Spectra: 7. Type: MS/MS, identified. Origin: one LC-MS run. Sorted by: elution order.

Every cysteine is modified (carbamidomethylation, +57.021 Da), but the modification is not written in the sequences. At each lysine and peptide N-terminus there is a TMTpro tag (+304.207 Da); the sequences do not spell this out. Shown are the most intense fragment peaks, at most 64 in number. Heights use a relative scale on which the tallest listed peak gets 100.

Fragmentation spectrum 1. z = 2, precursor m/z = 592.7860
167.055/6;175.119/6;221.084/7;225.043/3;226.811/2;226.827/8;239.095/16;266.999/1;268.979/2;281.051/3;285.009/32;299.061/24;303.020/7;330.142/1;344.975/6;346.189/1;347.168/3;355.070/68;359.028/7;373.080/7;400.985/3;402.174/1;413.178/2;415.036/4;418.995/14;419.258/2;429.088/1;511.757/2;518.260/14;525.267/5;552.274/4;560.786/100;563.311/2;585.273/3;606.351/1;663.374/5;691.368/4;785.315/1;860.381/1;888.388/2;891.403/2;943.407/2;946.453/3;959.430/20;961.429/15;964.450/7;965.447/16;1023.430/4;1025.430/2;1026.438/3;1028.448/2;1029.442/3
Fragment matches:
175.12 y1
347.17 y3
419.26 b1
563.31 b3
691.37 b4
330.14 y3-NH3
239.10 y4-NH3^2
946.45 b7-CH4SO
663.37 a4
560.79 p-CH4SO^2
Peptide call: NSGQM(ox)GDR (90%)
Calculated monoisotopic mass: 1183.5576 Da
Precursor mass error: -0.2 ppm
Bonds covered: 5 of 7
Observed mass: 1183.557 Da

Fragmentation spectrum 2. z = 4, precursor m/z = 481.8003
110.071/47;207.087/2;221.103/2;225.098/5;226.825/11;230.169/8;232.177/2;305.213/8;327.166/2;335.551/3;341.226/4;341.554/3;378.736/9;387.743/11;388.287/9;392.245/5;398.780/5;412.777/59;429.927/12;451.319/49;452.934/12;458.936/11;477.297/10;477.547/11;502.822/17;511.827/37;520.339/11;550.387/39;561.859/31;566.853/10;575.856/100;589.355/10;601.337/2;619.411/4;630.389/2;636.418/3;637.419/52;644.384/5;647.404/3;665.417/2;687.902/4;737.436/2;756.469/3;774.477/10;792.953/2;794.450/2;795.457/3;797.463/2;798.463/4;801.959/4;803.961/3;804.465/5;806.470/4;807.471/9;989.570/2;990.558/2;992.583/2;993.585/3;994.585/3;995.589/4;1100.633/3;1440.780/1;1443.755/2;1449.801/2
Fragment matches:
451.32 y1
550.39 y2
637.42 y3
774.48 y4
387.74 y4^2
1100.63 y7
392.25 b1
412.78 b2^2
511.83 b4^2
575.86 b5^2
644.38 b6^2
429.93 b6^3
687.90 b7^2
458.94 b7^3
737.44 b8^2
619.41 y3-H2O
756.47 y4-H2O
378.74 y4-H2O^2
502.82 b4-H2O^2
566.85 b5-H2O^2
477.30 p-H2O^4
477.55 p-NH3^4
207.09 HS-H2O internal
225.10 HS internal
327.17 PTQ internal
110.07 Imm-H
305.21 whole tag
Peptide call: SKPTQHSVK (99%)
Calculated monoisotopic mass: 1923.1723 Da
Precursor mass error: -0.1 ppm
Bonds covered: 7 of 8
Observed mass: 1923.172 Da

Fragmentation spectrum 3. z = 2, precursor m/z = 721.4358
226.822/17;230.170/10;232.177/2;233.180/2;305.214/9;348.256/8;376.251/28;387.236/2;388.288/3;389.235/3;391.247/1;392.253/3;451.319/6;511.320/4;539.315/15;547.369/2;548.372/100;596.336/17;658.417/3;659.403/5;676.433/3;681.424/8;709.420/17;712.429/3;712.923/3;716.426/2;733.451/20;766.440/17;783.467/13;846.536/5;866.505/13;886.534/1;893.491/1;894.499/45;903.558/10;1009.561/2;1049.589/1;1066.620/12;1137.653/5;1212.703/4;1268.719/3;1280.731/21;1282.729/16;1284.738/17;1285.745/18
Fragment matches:
451.32 y1
548.37 y2
676.43 y3
733.45 y4
846.54 y5
903.56 y6
1066.62 y7
376.25 b1
539.32 b2
596.34 b3
709.42 b4
766.44 b5
894.50 b6
658.42 y3-H2O
659.40 y3-NH3
716.43 y4-NH3
886.53 y6-NH3
1049.59 y7-NH3
348.26 a1
511.32 a2
681.42 a4
866.51 a6
712.43 p-H2O^2
712.92 p-NH3^2
305.21 whole tag
Peptide call: AYGLGQPK (99%)
Calculated monoisotopic mass: 1440.8586 Da
Precursor mass error: -1.1 ppm
Bonds covered: 7 of 7
Observed mass: 1440.857 Da

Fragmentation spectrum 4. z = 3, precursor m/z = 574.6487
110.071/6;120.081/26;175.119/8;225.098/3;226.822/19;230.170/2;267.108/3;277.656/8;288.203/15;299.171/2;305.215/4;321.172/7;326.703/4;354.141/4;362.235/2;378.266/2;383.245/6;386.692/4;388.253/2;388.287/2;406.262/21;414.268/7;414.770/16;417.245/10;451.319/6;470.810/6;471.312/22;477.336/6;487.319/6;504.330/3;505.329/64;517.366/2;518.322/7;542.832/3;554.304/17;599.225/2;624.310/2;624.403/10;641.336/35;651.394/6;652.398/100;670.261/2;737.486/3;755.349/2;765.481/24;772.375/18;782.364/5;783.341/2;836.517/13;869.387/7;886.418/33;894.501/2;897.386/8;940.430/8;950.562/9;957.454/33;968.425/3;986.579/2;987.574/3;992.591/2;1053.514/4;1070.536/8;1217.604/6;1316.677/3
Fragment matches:
175.12 y1
288.20 y2
417.25 y3
554.30 y4
277.66 y4^2
641.34 y5
321.17 y5^2
772.38 y6
386.69 y6^2
886.42 y7
957.45 y8
1070.54 y9
1217.60 y10
1316.68 y11
406.26 b1
505.33 b2
652.40 b3
765.48 b4
836.52 b5
950.56 b6
624.31 y5-NH3
755.35 y6-NH3
869.39 y7-NH3
940.43 y8-NH3
1053.51 y9-NH3
487.32 b2-H2O
378.27 a1
477.34 a2
624.40 a3
737.49 a4
225.10 SH internal
267.11 HE internal
299.17 LAN internal
354.14 SHE internal
110.07 Imm-H
120.08 Imm-F
305.22 whole tag
Peptide call: TVFLANMSHEIR (99%)
Calculated monoisotopic mass: 1720.9255 Da
Precursor mass error: -0.7 ppm
Bonds covered: 11 of 11
Observed mass: 1720.924 Da

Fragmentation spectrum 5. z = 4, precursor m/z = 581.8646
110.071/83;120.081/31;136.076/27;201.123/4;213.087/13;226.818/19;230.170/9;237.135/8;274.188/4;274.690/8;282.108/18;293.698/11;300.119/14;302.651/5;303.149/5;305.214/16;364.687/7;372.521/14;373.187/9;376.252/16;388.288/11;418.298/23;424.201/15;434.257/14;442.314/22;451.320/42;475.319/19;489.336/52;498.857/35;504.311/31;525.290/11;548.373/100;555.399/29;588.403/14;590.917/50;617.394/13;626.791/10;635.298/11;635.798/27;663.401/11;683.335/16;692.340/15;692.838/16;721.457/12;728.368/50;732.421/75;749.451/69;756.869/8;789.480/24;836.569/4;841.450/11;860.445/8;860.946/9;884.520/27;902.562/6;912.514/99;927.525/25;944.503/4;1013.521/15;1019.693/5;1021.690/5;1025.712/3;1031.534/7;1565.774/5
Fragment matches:
451.32 y1
442.31 y2^2
498.86 y3^2
555.40 y4^2
590.92 y5^2
376.25 b1
504.31 b2
617.39 b3
732.42 b4
944.50 b6
1031.53 b7
902.56 y11-NH3^2
1013.52 b7-H2O
282.11 PDS-H2O internal
300.12 PDS internal
305.21 whole tag
Peptide call: AQLDPDSIALLKK (99%)
Calculated monoisotopic mass: 2323.4297 Da
Precursor mass error: -0.2 ppm
Bonds covered: 11 of 12
Observed mass: 2323.429 Da

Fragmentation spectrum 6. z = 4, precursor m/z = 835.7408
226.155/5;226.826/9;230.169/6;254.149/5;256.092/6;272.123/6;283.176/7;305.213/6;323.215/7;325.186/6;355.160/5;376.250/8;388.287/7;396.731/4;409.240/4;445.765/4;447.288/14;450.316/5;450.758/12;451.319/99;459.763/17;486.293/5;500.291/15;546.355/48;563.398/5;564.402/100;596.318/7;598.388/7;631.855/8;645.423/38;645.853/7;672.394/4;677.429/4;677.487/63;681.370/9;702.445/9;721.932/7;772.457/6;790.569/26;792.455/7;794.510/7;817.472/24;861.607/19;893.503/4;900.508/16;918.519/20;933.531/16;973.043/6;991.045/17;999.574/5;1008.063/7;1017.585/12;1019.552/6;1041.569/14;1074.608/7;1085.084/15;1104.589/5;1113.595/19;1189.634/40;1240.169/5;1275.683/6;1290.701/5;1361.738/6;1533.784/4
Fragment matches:
451.32 y1
564.40 y2
677.49 y3
790.57 y4
861.61 y5
376.25 b1
447.29 b2
546.36 b3
645.42 b4
702.45 b5
817.47 b6
918.52 b7
1017.59 b8
1074.61 b9
1189.63 b10
933.53 b13^2
991.05 b14^2
1041.57 b15^2
1085.08 b16^2
1113.60 b17^2
1240.17 b20^2
1275.68 b21^2
900.51 b7-H2O
999.57 b8-H2O
1104.59 b17-H2O^2
254.15 PGV internal
272.12 VGD internal
325.19 PGVA internal
677.43 PFK internal
792.46 DPFK internal
893.50 PFKDT internal
305.21 whole tag
Peptide call: AAVVGDTVGDPFKDTSGPGVAILIK (99%)
Calculated monoisotopic mass: 3338.9271 Da
Precursor mass error: +2.1 ppm
Bonds covered: 20 of 24
Observed mass: 3338.934 Da

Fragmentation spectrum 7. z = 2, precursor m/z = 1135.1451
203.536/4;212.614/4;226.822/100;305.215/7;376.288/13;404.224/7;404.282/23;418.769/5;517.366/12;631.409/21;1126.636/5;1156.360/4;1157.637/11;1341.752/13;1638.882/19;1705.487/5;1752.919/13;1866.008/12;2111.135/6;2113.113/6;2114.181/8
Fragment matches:
404.22 y3
1157.64 y10
1341.75 y12
1638.88 y15
1752.92 y16
1866.01 y17
404.28 b1
517.37 b2
631.41 b3
376.29 a1
1126.64 p-NH3^2
305.22 whole tag
Peptide call: VINPAEAIVNLNLAEQTR (90%)
Calculated monoisotopic mass: 2268.2762 Da
Precursor mass error: -0.3 ppm
Bonds covered: 6 of 17
Observed mass: 2268.276 Da

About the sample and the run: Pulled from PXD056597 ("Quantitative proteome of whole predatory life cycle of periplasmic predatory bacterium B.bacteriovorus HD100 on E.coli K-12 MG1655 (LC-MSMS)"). Taxonomy: Bdellovibrio bacteriovorus HD100. The study measures the proteome of the predatory bacterium Bdellovibrio bacteriovorus HD100 across its whole predatory life cycle on Escherichia coli K-12 MG1655 prey, sampling from 15 min to 7 h after mixing, plus attack-phase predator and prey-only controls. Each biological replicate (five in total) was TMTpro 18-plex labelled with a pooled reference, then fractionated at high pH before LC-MS/MS. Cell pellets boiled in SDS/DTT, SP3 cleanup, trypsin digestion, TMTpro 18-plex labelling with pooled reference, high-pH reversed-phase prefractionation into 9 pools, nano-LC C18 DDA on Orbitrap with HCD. Experimental condition: strain: HD100 and K-12 MG1655; material: cell pellet; genotype: wild type; medium: Ca/HEPES buffer. Cleavage enzyme: trypsin. The instrument was Orbitrap Fusion Lumos.